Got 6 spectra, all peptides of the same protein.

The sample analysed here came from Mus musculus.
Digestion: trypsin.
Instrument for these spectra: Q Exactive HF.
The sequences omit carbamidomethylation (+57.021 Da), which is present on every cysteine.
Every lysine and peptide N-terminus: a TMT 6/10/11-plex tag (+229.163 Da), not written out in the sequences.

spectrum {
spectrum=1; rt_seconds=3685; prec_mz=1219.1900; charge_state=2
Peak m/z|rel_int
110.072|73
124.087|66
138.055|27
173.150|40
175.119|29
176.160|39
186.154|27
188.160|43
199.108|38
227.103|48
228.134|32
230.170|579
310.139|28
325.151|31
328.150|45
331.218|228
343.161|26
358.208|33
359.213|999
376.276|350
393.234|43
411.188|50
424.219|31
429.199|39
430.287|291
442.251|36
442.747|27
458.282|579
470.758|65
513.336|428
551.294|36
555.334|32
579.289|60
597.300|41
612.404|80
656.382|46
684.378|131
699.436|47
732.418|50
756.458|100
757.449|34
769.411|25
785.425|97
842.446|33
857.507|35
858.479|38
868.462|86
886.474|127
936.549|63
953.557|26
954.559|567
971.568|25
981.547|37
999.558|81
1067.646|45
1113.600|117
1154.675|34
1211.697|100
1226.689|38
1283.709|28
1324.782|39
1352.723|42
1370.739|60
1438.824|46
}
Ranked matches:
* EVPETTINLGSIPTGSVHK 99%
Annotation: H immonium (110.072) | int. PT (199.108) | int. PE (227.103) | int. IN (228.134) | whole tag (230.170) | int. PET-H2O (310.139) | int. PET (328.150) | a1+ (331.218) | int. PTGS (343.161) | b1+ (359.213) | y1+ (376.276) | int. PETT (429.199) | a2+ (430.287) | b2+ (458.282) | y2+ (513.336) | b3+ (555.334) | int. PTGSVH (579.289) | y3+ (612.404) | a4+ (656.382) | b4+ (684.378) | y4+ (699.436) | y5+ (756.458) | b5+ (785.425) | y6+ (857.507) | a6+ (858.479) | b6-H2O+ (868.462) | b6+ (886.474) | y7-H2O+ (936.549) | y7+ (954.559) | a7+ (971.568) | b7-H2O+ (981.547) | b7+ (999.558) | y8+ (1067.646) | b8+ (1113.600) | y9+ (1154.675) | y10+ (1211.697) | b9+ (1226.689) | b10+ (1283.709) | y11+ (1324.782) | b11-H2O+ (1352.723) | b11+ (1370.739) | y12+ (1438.824)

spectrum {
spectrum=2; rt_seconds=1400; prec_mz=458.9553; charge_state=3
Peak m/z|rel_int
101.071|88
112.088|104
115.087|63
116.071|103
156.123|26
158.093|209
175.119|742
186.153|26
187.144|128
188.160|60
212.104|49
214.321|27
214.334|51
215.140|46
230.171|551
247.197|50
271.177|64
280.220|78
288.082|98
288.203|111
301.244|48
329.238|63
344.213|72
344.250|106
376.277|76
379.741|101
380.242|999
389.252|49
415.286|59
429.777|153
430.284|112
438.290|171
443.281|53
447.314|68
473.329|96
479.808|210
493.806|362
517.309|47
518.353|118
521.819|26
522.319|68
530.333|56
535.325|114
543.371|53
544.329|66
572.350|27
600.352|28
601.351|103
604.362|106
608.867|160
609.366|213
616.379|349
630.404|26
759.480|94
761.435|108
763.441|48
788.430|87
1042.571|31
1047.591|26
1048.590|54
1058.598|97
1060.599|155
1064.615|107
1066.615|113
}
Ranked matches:
* KGDVQTIR 99%
Annotation: Q immonium (101.071) | R-NH3 immonium (112.088) | y1-NH3+ (158.093) | y1+ (175.119) | int. TI-CO (187.144) | int. TI (215.140) | whole tag (230.171) | y2-NH3+ (271.177) | y2+ (288.203) | b3++ (380.242) | y3+ (389.252) | b4++ (429.777) | b5++ (493.806) | y4+ (517.309) | b6-H2O++ (535.325) | b6++ (544.329) | y5+ (616.379) | b3+ (759.480) | y7+ (788.430)

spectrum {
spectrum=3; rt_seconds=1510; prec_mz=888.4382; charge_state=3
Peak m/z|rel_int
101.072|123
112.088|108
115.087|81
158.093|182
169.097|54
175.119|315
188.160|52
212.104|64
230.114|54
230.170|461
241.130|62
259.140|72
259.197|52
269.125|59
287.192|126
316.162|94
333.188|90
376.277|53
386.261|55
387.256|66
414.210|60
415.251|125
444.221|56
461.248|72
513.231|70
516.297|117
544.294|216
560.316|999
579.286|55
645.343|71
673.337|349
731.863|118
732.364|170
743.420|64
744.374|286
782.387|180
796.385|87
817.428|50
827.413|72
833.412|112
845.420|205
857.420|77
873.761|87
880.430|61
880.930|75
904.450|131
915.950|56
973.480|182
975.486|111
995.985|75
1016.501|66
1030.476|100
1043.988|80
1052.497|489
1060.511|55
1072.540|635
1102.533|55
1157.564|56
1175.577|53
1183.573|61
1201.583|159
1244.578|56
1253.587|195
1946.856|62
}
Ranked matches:
* GQEEATQTTMREPAATGDVQGTR 99%
Annotation: Q immonium (101.072) | R-NH3 immonium (112.088) | y1-NH3+ (158.093) | int. PA (169.097) | y1+ (175.119) | int. TQ-H2O (212.104) | int. TQ (230.114) | whole tag (230.170) | y2-NH3+ (259.140) | a1+ (259.197) | b1+ (287.192) | y3-NH3+ (316.162) | y3+ (333.188) | a2+ (387.256) | b2+ (415.251) | y4-NH3+ (444.221) | y4+ (461.248) | int. PAATGD (513.231) | a3+ (516.297) | b3+ (544.294) | y5+ (560.316) | a4+ (645.343) | b4+ (673.337) | b11++ (731.863) | y7+ (732.364) | b5+ (744.374) | b12++ (796.385) | a6+ (817.428) | b6-H2O+ (827.413) | y8+ (833.412) | b6+ (845.420) | b14++ (880.430) | b14++ isotope (880.930) | y9+ (904.450) | b15++ (915.950) | b7+ (973.480) | y10+ (975.486) | y19++ (995.985) | b18-NH3++ (1043.988) | b18++ (1052.497) | y20++ (1060.511) | y11+ (1072.540) | b9-H2O+ (1157.564) | b9+ (1175.577) | y12-H2O+ (1183.573) | y12+ (1201.583)

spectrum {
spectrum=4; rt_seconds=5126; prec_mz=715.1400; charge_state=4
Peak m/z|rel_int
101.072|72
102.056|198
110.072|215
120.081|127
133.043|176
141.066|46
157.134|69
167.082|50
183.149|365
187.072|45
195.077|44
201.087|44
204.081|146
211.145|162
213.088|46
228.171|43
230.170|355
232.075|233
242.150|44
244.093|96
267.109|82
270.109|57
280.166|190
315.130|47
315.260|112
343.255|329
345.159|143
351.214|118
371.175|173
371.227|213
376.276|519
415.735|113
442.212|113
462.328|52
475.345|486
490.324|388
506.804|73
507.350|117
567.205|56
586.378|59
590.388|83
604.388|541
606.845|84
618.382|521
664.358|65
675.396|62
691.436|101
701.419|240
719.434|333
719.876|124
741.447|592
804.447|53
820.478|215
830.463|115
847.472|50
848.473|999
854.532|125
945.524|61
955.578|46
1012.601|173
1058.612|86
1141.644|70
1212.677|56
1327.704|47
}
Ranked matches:
* LFQTEPLCAIQDAEGTIHEVK 99%
Annotation: Q immonium (101.072) | E immonium (102.056) | H immonium (110.072) | F immonium (120.081) | C(cam) immonium (133.043) | int. PL-CO (183.149) | int. DA (187.072) | int. AE (201.087) | int. CA-CO (204.081) | int. PL (211.145) | whole tag (230.170) | int. CA (232.075) | int. IQ (242.150) | int. QD (244.093) | int. HE (267.109) | int. QDA (315.130) | a1+ (315.260) | b1+ (343.255) | int. LCA (345.159) | int. PLC (371.175) | y4++ (371.227) | y1+ (376.276) | int. PLCA (442.212) | a2+ (462.328) | y2+ (475.345) | b2+ (490.324) | y7++ (506.804) | y3-H2O+ (586.378) | a3+ (590.388) | y3+ (604.388) | y9++ (606.845) | b3+ (618.382) | y10++ (664.358) | a4+ (691.436) | b4-H2O+ (701.419) | b4+ (719.434) | y11-NH3++ (719.876) | y4+ (741.447) | a5+ (820.478) | b5-H2O+ (830.463) | b5+ (848.473) | y5+ (854.532) | b6+ (945.524) | y6+ (955.578) | y7+ (1012.601) | b7+ (1058.612) | y8+ (1141.644) | y9+ (1212.677) | y10+ (1327.704)

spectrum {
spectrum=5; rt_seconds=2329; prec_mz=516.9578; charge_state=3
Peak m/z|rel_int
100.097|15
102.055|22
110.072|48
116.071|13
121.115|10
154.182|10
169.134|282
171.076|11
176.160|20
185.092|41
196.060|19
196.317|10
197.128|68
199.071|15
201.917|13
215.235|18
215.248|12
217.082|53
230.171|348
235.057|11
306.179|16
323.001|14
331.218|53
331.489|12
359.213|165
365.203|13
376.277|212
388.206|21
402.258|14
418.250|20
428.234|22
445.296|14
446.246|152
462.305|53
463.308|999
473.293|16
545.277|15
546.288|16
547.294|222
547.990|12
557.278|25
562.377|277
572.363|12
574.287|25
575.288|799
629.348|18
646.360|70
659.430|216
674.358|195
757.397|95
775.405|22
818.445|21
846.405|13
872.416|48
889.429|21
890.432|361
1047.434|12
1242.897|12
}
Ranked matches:
* ESEVTDPVSK 99%
Annotation: E immonium (102.055) | int. PV-CO (169.134) | int. PV (197.128) | int. SE-H2O (199.071) | int. SE (217.082) | whole tag (230.171) | a1+ (331.218) | b1+ (359.213) | y1+ (376.277) | a2+ (418.250) | b2-H2O+ (428.234) | y2-H2O+ (445.296) | b2+ (446.246) | y2+ (463.308) | a3+ (547.294) | b3-H2O+ (557.278) | y3+ (562.377) | b3+ (575.288) | a4+ (646.360) | y4+ (659.430) | b4+ (674.358) | b5-H2O+ (757.397) | b5+ (775.405) | b6-H2O+ (872.416) | b6+ (890.432)

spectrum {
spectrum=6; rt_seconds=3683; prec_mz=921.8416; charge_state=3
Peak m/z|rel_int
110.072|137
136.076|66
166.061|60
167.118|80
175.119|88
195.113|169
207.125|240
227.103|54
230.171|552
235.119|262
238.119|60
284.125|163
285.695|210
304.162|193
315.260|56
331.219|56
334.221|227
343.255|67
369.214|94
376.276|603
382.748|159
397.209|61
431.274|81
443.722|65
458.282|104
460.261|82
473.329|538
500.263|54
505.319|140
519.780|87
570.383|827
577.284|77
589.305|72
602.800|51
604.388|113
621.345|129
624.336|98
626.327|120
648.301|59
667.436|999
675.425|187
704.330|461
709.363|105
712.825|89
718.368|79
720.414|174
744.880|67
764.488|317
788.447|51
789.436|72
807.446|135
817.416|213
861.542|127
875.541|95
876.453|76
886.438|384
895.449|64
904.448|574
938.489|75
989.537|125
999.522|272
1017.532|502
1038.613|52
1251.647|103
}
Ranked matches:
* TEEDLSLPHPSAPEGLPPPPPK 99%
Annotation: H immonium (110.072) | int. PP-CO (167.118) | int. PP (195.113) | int. PH-CO (207.125) | int. PE (227.103) | whole tag (230.171) | int. PH (235.119) | int. PEG (284.125) | y3++ (285.695) | b1+ (331.219) | y4++ (334.221) | y1+ (376.276) | y5++ (382.748) | int. PEGL (397.209) | y6++ (431.274) | b2+ (460.261) | y2+ (473.329) | y3+ (570.383) | b3+ (589.305) | b9++ (626.327) | y4+ (667.436) | b4+ (704.330) | b11-H2O++ (709.363) | b11++ (718.368) | b12-H2O++ (744.880) | y5+ (764.488) | b5+ (817.416) | y6+ (861.542) | a6+ (876.453) | b6-H2O+ (886.438) | b15++ (895.449) | b6+ (904.448) | a7+ (989.537) | b7-H2O+ (999.522) | b7+ (1017.532) | b9+ (1251.647)

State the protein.
Xin actin-binding repeat-containing protein 1 (Xirp1, O70373).

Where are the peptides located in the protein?
TEEDLSLPHPSAPEGLPPPPPK (18-39), GQEEATQTTMREPAATGDVQGTR (170-192), LFQTEPLCAIQDAEGTIHEVK (234-254), KGDVQTIR (592-599), ESEVTDPVSK (615-624), EVPETTINLGSIPTGSVHK (713-731).

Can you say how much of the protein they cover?
The covered part amounts to 103 of 1129 residues (9%).